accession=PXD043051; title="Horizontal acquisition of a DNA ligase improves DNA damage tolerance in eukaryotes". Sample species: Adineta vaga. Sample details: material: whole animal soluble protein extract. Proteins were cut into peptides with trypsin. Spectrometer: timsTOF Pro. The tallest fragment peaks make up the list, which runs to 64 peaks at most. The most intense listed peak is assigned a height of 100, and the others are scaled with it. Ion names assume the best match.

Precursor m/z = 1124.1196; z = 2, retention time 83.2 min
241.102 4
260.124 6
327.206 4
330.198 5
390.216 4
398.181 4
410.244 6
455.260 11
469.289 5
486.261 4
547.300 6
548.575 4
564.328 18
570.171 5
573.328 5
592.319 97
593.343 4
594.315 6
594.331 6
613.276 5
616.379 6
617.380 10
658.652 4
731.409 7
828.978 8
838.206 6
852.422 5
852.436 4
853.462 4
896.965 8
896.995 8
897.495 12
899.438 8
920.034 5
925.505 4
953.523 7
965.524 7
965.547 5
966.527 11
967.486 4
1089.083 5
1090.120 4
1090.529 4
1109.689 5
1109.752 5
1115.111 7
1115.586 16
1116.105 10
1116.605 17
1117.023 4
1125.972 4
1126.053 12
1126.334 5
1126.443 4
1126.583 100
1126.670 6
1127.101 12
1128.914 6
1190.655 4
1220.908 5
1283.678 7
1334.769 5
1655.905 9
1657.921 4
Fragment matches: 390.216 (y3), 616.379 (y5), 731.409 (y6), 593.343 (y10^2), 1655.905 (y14), 896.995 (y15^2), 953.523 (y16^2), 455.260 (b4), 592.319 (b5), 852.436 (b7), 965.524 (b8), 486.261 (y4-NH3), 564.328 (a5), 1115.111 (parent-H2O^2), 1115.586 (parent-NH3^2), 398.181 (internal-HPY), 897.495 (y15^2 iso1)
Leading candidate: NNLLHPYLPLNNLDLLTNR (prob. 0.99)
Modifications: none | Formula: C101H163N29O29 | Precursor error: +3.3 ppm | Bonds covered: 9 of 18 | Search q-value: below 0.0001 | Order not fixed by the main ion series: N1-L3, P6-Y7, L10-L13, T17-R19